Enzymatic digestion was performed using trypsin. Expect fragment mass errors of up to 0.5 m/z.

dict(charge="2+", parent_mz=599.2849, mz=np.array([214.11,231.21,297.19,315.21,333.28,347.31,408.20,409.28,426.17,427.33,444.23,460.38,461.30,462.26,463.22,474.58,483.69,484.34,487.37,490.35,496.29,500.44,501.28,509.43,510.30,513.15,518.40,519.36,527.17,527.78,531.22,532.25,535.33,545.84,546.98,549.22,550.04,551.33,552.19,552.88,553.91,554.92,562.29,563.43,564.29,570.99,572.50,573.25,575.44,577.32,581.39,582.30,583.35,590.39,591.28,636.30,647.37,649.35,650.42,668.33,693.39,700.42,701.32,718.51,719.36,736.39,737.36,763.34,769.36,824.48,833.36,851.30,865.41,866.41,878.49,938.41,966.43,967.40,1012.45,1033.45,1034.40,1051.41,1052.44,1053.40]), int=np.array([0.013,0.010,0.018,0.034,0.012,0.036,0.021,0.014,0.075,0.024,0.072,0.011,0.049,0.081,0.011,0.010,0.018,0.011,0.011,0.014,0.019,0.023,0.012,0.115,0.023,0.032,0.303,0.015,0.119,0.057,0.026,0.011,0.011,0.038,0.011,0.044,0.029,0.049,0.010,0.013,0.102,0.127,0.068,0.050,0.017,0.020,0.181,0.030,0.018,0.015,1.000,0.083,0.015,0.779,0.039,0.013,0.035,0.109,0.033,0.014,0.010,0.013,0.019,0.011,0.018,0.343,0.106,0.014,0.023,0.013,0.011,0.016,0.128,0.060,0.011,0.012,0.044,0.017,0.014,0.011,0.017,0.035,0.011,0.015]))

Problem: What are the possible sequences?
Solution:
1. GSSTESSTNSLK, probability 99%

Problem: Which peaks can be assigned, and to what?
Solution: 347.31 (y3); 461.30 (y4); 562.29 (y5); 649.35 (y6); 736.39 (y7); 865.41 (y8); 966.43 (y9); 527.17 (y10^2); 570.99 (y11^2); 462.26 (b5); 549.22 (b6); 1051.41 (b11); 518.40 (y10-18^2); 315.21 (b4-18); 531.22 (b6-18); 590.39 (prec-18^2); 463.22 (b5 13C); 532.25 (b6-18 13C); 650.42 (y6 13C); 866.41 (y8 13C); 967.40 (y9 13C); 1052.44 (b11 13C)